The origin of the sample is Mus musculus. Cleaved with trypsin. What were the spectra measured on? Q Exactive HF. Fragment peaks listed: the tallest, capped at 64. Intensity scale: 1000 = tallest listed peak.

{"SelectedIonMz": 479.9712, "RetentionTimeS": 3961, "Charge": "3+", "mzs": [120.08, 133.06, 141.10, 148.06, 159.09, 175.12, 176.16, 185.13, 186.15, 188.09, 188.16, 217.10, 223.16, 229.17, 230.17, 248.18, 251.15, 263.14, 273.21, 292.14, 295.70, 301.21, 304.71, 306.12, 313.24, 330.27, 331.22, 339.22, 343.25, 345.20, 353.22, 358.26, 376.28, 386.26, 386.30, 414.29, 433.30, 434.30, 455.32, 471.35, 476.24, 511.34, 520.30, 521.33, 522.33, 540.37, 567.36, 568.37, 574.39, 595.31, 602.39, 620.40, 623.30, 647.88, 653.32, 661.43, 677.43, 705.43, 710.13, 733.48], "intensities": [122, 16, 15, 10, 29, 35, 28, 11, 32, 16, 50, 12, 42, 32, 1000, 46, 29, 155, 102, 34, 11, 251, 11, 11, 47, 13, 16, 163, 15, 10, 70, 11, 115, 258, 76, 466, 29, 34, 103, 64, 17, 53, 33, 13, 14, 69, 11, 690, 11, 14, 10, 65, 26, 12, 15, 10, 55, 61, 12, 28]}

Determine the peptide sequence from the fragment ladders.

The neutral mass is 1436.892 Da for the 3+ precursor at m/z 479.9712.

y ladder, starting at 19.018 for water plus a proton, read from the C-terminus:
y2 263.14: +244.12 = perhaps F + P, or L/I + M (order unknown)
y3 620.40: +357.26 = K(+229.16)
y4 733.48: +113.08 = L/I
The whole peptide (MH+) lies 704.42 above the last y ion, matching a stretch of undetermined residues

Beginning at a proton (1.007), read the b ions from the N-terminus:
b1 301.21: +300.20 = A with the terminal +229.16
b2 414.29: +113.08 = L/I
b3 511.34: +97.05 = P
b4 568.37: +57.03 = G
b5 705.43: +137.06 = H

Putting the steps together: [TMT6plex]-ALPGHLK[TMT6plex][244.12 Da]. This is not a full sequence. Any L could be I.

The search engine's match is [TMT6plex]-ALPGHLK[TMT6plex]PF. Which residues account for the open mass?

PF weighs 244.121, for the gap of 244.12.
Total: 1436.891 Da calculated, 1436.892 Da from the precursor.

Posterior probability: 0.99
Interpreted peaks:
F immonium	120.08
internal HL-CO	223.16
tag ion	230.17
internal HL	251.15
y2	263.14
a1	273.21
internal PGH	292.14
b1	301.21
b5^2	353.22
a2	386.30
b2	414.29
internal K[TMT6plex]P	455.32
internal LK[TMT6plex]	471.35
b3	511.34
a4	540.37
b4	568.37
y3-H2O	602.39
y3	620.40
a5	677.43
b5	705.43
y4	733.48